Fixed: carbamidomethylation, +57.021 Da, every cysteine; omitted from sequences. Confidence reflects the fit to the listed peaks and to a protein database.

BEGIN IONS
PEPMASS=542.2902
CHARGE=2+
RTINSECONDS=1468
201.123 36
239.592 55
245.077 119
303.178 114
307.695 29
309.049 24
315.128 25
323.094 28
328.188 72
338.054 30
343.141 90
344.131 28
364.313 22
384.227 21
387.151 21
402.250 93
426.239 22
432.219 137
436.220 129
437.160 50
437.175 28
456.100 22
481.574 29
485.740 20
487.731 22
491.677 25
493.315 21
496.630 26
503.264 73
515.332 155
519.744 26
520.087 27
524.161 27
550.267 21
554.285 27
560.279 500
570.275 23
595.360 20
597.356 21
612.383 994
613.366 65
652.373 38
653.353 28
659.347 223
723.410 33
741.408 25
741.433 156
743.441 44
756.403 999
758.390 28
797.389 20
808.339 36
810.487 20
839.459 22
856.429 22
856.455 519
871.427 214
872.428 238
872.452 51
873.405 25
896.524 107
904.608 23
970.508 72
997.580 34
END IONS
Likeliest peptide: IVDPVGAGAER - 0.90
Organism: Caulobacter vibrioides; Observed mass: 1082.566 Da; Order not shown by the fragments: G8-R11
Annotation: 756.403 -> y8+; 560.279 -> y6+; 872.428 -> y9+ M+1; 659.347 -> y7+; 871.427 -> y9+; 432.219 -> y4+; 436.220 -> y9++; 503.264 -> y5+; 970.508 -> y10+; 328.188 -> b3+; 652.373 -> b7+
Likely interfering peptide: EVDEPLVQR [z=2] - 303.178 -> y2+; 402.250 -> y3+; 515.332 -> y4+; 612.383 -> y5+; 741.433 -> y6+; 856.455 -> y7+

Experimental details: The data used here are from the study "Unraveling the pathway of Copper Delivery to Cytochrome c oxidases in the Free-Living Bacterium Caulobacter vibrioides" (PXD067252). Species sampled: Caulobacter vibrioides NA1000. The sample: strain: NA1000; material: whole cells. Proteins were subjected to digestion with trypsin. Data were collected on timsTOF Pro.